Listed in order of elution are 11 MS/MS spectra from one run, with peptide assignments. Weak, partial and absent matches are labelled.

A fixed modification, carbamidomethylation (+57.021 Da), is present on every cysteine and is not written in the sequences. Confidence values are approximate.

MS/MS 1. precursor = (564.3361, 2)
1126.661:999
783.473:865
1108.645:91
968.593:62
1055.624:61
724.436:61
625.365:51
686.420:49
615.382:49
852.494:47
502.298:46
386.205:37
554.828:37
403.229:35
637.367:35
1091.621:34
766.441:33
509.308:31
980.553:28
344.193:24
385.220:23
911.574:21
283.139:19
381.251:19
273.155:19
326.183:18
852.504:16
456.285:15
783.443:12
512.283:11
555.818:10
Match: ASGKPALVQQK as its M+1 isotope (prob. 99%)
Annotated peaks: [(1126.661, "prec"), (783.473, "y7"), (968.593, "y9"), (1055.624, "y10"), (724.436, "b8"), (625.365, "b7"), (686.420, "y6"), (615.382, "y5"), (852.494, "b9"), (502.298, "y4"), (386.205, "y3-NH3"), (554.828, "prec-H2O²⁺"), (403.229, "y3"), (637.367, "int(PALVQQ)"), (766.441, "y7-NH3"), (509.308, "int(PALVQ)"), (980.553, "b10"), (344.193, "b4"), (385.220, "y3-H2O"), (911.574, "y8"), (381.251, "int(PALV)"), (273.155, "int(SGK)"), (326.183, "b4-H2O"), (456.285, "y8²⁺"), (512.283, "b6")]

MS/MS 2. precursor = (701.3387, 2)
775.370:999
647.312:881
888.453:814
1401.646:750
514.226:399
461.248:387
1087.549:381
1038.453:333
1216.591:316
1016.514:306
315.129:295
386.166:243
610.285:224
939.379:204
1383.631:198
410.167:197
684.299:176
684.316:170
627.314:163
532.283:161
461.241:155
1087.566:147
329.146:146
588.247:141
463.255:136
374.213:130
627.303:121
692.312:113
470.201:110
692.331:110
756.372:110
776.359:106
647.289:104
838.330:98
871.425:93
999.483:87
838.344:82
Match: NAEAQLQN(+0.98)ASAQR (prob. 99%)
Annotated peaks: [(775.370, "y7"), (647.312, "y6"), (888.453, "y8"), (514.226, "b5"), (461.248, "y4"), (1087.549, "y10"), (1216.591, "y11"), (1016.514, "y9"), (315.129, "b3"), (386.166, "b4"), (610.285, "b6-NH3"), (627.314, "b6"), (532.283, "y5"), (329.146, "int(EAQ)"), (374.213, "y3"), (692.331, "prec-H2O²⁺"), (871.425, "y8-NH3"), (999.483, "y9-NH3")]

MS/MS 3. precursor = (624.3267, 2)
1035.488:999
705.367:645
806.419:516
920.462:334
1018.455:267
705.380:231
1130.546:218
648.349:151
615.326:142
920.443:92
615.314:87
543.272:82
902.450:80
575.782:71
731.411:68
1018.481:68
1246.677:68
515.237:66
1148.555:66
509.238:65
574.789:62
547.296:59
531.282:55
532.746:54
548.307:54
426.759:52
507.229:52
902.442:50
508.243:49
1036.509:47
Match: VIDNTGTW(+15.99)GIR (prob. 70%)
Annotated peaks: [(1035.488, "y9"), (705.367, "y6"), (806.419, "y7"), (920.462, "y8"), (1018.455, "y9-NH3"), (1130.546, "y10-H2O"), (648.349, "y5"), (615.314, "prec-H2O²⁺"), (543.272, "b5"), (902.450, "y8-H2O"), (1148.555, "y10"), (509.238, "y9-H2O²⁺"), (574.789, "y10²⁺"), (547.296, "y4")]

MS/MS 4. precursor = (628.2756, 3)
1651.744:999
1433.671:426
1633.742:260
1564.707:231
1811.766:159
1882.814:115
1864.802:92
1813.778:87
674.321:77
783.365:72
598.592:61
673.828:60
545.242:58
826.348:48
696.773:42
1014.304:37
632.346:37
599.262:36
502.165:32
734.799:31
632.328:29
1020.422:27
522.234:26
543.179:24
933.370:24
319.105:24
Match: ACSMSGEDAARN(+0.98)GWELK (prob. 80%)
Annotated peaks: [(1651.744, "y15"), (1433.671, "y13"), (1633.742, "y15-H2O"), (1564.707, "y14"), (1811.766, "y16"), (1882.814, "prec"), (673.828, "y12²⁺"), (632.346, "y5"), (319.105, "b3")]

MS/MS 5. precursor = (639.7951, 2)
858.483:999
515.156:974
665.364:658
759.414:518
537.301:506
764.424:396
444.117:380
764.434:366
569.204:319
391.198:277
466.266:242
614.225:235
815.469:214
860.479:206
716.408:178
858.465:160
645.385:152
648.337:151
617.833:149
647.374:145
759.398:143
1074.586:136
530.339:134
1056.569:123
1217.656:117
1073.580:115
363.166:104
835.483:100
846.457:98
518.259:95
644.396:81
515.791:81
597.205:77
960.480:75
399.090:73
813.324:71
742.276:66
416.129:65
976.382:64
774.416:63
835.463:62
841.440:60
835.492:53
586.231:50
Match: CDAN(-17.03)AVQAYVGK (prob. 70%)
Annotated peaks: [(515.156, "b5"), (665.364, "y6"), (537.301, "y5"), (444.117, "b4"), (764.434, "y7"), (391.198, "int(AYVG)"), (466.266, "y4"), (614.225, "b6"), (648.337, "y6-NH3"), (363.166, "int(QAY)"), (597.205, "b6-NH3"), (813.324, "b8"), (742.276, "b7"), (976.382, "b9"), (835.463, "y8"), (586.231, "a6")]

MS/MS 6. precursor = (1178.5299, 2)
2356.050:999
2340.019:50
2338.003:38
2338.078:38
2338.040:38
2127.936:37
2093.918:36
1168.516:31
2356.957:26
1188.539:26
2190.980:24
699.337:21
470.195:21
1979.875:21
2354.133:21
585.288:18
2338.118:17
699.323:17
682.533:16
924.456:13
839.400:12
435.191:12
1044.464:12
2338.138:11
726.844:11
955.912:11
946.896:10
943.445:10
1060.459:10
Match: IDLENNPQEDPDHPGPPNNPF (prob. 90%)
Annotated peaks: [(2356.050, "prec"), (2127.936, "y19"), (2093.918, "b19"), (1168.516, "b10"), (1188.539, "y11"), (2190.980, "b20"), (699.337, "b6"), (1979.875, "b18"), (585.288, "b5"), (924.456, "b8"), (839.400, "y8")]

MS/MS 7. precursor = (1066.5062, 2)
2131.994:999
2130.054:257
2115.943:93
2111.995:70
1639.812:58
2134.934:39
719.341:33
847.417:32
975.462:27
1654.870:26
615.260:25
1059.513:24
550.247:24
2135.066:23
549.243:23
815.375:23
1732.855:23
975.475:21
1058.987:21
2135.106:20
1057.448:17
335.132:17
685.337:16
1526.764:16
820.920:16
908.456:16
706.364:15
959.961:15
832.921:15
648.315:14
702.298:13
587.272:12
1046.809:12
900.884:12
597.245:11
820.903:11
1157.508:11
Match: VN(+0.98)GDDISLNEVQQAVDMQR (prob. 80%)
Annotated peaks: [(2131.994, "prec"), (719.341, "y6"), (847.417, "y7"), (975.462, "y8"), (615.260, "b6"), (549.243, "y4"), (815.375, "b8"), (648.315, "y5"), (702.298, "b7"), (597.245, "b6-H2O")]

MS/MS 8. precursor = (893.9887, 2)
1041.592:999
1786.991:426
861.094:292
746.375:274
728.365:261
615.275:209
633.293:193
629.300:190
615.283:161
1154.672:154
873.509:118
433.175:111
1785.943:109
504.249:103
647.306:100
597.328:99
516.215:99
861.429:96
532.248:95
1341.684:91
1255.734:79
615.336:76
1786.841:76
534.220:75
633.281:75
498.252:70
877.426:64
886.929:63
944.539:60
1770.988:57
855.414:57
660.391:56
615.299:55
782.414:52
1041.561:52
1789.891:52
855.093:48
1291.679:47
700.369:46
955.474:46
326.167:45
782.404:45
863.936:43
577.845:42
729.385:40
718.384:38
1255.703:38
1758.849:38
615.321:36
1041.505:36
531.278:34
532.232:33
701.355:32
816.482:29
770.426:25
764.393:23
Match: VMSDVTIPAGGVATIDIK (prob. 90%)
Annotated peaks: [(1041.592, "y11"), (746.375, "b7"), (728.365, "b7-H2O"), (633.293, "b6"), (615.283, "b6-H2O"), (1154.672, "y12"), (873.509, "y9"), (433.175, "b4"), (504.249, "a5"), (532.248, "b5"), (1255.734, "y13"), (944.539, "y10"), (660.391, "y6"), (577.845, "y12²⁺"), (718.384, "a7"), (816.482, "y8"), (770.426, "y16-NH3²⁺")]

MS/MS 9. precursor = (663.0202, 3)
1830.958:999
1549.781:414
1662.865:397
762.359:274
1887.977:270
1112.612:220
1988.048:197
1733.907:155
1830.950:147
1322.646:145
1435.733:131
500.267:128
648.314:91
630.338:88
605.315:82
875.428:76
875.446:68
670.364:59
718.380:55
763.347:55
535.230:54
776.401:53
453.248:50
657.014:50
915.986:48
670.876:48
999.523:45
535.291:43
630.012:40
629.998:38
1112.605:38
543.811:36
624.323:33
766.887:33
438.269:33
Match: unassigned

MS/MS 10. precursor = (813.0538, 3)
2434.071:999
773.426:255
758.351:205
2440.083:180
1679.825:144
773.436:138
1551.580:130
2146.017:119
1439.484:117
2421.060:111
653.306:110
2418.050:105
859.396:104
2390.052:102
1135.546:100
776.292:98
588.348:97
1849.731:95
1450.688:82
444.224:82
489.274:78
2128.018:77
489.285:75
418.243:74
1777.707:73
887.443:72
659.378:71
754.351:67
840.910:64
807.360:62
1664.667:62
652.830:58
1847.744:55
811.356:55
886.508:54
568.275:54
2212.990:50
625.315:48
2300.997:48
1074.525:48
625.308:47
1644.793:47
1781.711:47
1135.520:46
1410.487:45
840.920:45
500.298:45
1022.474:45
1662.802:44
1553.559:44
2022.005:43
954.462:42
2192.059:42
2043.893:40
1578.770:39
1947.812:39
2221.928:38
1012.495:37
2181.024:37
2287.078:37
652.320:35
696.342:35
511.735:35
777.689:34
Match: TYGFLNDPNLPAFQTPPSQGWS (prob. 90%)
Annotated peaks: [(758.351, "y7"), (1679.825, "b15"), (2146.017, "b20"), (859.396, "y8"), (1135.546, "b10"), (1450.688, "b13"), (2128.018, "b20-H2O"), (811.356, "b7"), (1022.474, "b9"), (1662.802, "b15-NH3"), (1578.770, "b14"), (696.342, "b6")]

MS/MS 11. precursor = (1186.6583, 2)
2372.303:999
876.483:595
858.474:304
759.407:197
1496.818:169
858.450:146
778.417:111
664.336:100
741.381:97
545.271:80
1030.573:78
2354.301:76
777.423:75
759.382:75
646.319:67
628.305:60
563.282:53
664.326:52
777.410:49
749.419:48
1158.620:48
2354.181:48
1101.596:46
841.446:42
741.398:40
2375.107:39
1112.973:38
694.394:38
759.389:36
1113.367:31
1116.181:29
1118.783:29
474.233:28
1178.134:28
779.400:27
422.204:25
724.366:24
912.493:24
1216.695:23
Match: NAYTLTLVPQLQGGLVDGMILR (prob. 90%)
Annotated peaks: [(2372.303, "prec"), (876.483, "b8"), (858.474, "b8-H2O"), (759.407, "b7-H2O"), (1496.818, "y14"), (545.271, "b5-H2O"), (1030.573, "y10"), (646.319, "b6-H2O"), (563.282, "b5"), (664.326, "b6"), (777.410, "b7"), (749.419, "a7"), (1158.620, "y11"), (1101.596, "b10"), (1178.134, "prec-NH3²⁺")]

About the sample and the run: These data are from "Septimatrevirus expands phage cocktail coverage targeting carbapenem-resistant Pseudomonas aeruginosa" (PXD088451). Proteins were cut into peptides with trypsin. Instrument for these spectra: timsTOF HT.